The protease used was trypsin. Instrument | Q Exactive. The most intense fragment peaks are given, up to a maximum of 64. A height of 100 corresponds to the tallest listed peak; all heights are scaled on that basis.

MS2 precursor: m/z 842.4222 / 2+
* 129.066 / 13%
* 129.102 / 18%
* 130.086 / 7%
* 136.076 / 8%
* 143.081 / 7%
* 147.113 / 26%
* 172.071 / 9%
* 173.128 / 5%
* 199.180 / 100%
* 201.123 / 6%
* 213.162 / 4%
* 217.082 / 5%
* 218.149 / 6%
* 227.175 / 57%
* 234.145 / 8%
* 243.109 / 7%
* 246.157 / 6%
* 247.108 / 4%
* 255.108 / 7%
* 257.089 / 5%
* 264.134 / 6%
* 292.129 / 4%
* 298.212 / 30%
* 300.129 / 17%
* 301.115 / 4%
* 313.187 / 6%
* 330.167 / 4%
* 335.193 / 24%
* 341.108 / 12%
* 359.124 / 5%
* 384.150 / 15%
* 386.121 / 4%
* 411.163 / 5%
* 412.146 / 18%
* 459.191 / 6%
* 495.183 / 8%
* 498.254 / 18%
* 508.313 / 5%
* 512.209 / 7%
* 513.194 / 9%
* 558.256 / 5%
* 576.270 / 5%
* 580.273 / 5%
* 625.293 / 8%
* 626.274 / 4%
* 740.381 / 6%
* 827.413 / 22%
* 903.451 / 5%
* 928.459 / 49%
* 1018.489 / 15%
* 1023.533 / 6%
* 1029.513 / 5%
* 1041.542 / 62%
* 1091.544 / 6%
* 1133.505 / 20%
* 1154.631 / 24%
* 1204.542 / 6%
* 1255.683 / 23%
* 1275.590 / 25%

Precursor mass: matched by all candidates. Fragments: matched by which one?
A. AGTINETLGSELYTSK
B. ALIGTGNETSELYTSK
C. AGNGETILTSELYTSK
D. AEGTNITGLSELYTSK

C: AGNGETILTSELYTSK. A count of matched b and y ions gives 7 for A, 8 for B, 13 for C and 6 for D.

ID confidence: 99%
Assignments: 147.113 -> y1, 234.145 -> y2, 335.193 -> y3, 498.254 -> y4, 740.381 -> y6, 827.413 -> y7, 928.459 -> y8, 1041.542 -> y9, 1154.631 -> y10, 1255.683 -> y11, 129.066 -> b2, 243.109 -> b3, 300.129 -> b4, 129.102 -> y1-H2O, 130.086 -> y1-NH3, 1023.533 -> y9-H2O, 411.163 -> b5-H2O, 412.146 -> b5-NH3, 512.209 -> b6-H2O, 513.194 -> b6-NH3, 625.293 -> b7-H2O, 626.274 -> b7-NH3, 172.071 -> int(GN), 199.180 -> int(IL-CO), 217.082 -> int(SE), 227.175 -> int(IL), 301.115 -> int(NGE), 330.167 -> int(SEL), 136.076 -> imm(Y)